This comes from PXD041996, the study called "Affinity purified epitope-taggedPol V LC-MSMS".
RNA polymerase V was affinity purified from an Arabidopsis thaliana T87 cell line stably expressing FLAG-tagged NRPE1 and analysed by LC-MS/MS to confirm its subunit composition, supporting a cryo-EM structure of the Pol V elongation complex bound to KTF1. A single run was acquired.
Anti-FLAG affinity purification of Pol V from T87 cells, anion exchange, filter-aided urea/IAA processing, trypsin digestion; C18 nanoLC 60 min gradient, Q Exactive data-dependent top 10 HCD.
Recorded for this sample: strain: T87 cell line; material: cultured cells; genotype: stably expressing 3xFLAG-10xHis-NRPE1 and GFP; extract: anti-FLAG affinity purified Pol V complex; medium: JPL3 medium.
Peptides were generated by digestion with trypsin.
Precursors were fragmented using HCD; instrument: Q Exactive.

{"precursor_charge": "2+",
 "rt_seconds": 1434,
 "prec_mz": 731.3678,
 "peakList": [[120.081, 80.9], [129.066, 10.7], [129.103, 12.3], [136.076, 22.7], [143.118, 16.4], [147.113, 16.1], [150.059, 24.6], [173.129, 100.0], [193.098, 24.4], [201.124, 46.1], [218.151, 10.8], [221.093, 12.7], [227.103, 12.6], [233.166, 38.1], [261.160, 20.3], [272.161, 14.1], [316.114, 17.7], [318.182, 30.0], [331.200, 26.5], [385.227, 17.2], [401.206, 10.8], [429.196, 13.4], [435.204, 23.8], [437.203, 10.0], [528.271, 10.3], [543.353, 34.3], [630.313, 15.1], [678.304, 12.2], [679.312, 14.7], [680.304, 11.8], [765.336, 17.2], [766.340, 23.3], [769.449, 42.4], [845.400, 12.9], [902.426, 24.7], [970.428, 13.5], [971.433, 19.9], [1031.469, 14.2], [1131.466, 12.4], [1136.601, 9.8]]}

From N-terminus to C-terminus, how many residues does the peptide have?
Peptide length = 14 residues.

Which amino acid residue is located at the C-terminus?
The residue is lysine (K).

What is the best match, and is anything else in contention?
FLGIEGPNTSDPSK
How sure: 0.99
Not ruled out: none

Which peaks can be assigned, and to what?
* 147.113 = y1 +K
* 331.200 = y3 +PS
* 845.400 = y8
* 902.426 = y9 +G
* 1031.469 = y10 +E
* 261.160 = b2 +FL
* 318.182 = b3 +G
* 129.103 = y1-H2O
* 429.196 = y4-NH3
* 233.166 = a2
* 120.081 = imm(F)

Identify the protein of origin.
Coatomer subunit gamma (At4g34450, Q0WW26), residues 463 to 476.

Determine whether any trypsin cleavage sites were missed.
Zero missed sites.

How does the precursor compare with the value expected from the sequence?
Referenced to the computed m/z of 731.3646, the error is +4.3 ppm.